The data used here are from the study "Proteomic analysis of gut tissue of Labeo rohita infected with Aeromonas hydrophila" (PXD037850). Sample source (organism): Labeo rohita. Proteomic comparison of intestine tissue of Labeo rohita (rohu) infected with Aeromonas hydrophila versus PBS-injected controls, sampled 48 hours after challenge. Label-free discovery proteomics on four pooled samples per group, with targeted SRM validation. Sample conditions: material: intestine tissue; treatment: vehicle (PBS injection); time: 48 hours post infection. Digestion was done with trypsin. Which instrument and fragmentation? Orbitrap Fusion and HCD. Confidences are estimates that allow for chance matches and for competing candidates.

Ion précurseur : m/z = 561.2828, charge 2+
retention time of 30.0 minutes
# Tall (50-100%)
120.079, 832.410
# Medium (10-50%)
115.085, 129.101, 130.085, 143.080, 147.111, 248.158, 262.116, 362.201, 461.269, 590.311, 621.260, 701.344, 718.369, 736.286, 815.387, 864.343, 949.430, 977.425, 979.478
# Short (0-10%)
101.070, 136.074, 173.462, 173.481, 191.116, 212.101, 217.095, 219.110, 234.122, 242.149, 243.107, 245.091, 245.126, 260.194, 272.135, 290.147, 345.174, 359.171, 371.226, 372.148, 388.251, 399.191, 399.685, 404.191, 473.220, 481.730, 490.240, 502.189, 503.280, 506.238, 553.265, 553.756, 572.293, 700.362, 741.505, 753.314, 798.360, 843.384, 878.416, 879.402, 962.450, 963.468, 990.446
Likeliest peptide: AAFNQEVNTK [secure, 99%]
Assigned peaks: 120.079 -> imm. F, 832.410 -> y7, 718.369 -> y6, 590.311 -> y5, 362.201 -> y3, 147.111 -> y1, 979.478 -> y8, 461.269 -> y4, 115.085 -> a2, 262.116 -> internal-FN, 815.387 -> y7-NH3, 143.080 -> b2, 129.101 -> y1-H2O, 701.344 -> y6-NH3, 248.158 -> y2, 130.085 -> y1-NH3, 191.116 -> internal-AF-CO, 290.147 -> b3, 962.450 -> y8-NH3, 490.240 -> y8^2+, 243.107 -> internal-NQ, 481.730 -> y8-NH3^2+, 345.174 -> y3-NH3, 572.293 -> y5-H2O, 372.148 -> internal-NQE, 700.362 -> y6-H2O, 219.110 -> internal-AF, 101.070 -> imm. Q, 234.122 -> internal-FN-CO, 272.135 -> b3-H2O, 404.191 -> b4